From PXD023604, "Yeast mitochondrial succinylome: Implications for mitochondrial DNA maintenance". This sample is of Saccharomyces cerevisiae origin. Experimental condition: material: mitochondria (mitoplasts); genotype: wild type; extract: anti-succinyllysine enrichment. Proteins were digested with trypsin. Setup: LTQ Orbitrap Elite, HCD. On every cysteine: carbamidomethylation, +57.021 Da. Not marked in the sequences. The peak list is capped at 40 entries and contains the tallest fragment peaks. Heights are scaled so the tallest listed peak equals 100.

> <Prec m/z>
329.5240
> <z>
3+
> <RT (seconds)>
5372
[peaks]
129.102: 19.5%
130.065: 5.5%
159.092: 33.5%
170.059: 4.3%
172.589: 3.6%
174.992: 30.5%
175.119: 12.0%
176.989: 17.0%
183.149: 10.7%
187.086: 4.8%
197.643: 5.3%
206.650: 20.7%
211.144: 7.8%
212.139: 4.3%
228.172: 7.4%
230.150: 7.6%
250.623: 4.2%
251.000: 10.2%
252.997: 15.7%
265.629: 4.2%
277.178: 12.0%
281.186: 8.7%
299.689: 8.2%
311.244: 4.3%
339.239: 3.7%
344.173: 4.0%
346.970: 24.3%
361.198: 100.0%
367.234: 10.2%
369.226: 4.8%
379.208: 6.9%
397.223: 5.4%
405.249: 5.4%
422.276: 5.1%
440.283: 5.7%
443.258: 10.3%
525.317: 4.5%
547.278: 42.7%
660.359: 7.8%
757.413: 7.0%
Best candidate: TKPLWWR
Confidence: 0.99
Chemical formula: C49H71N13O9; Mass error: +0.4 ppm; Intensity explained: 56%; Backbone bonds with an ion: 6 of 6; Protein match: Cytochrome c oxidase subunit 7, mitochondrial (COX7, P10174); Residues: 16-22; Neutral mass: 985.550 Da; Cleavage: one end was not made by the enzyme; Order not shown by the fragments: none
Marked peaks: W immonium = 159.092 | y2-NH3++ = 172.589 | y1 = 175.119 | internal-PL-CO = 183.149 | internal-PL = 211.144 | b2-H2O = 212.139 | b2 = 230.150 | y3-NH3++ = 265.629 | internal-KPL = 339.239 | y2-NH3 = 344.173 | y2 = 361.198 | y5++ = 379.208 | internal-PLW = 397.223 | b4-H2O = 422.276 | b4 = 440.283 | y6++ = 443.258 | internal-KPLW = 525.317 | y3 = 547.278 | y4 = 660.359 | y5 = 757.413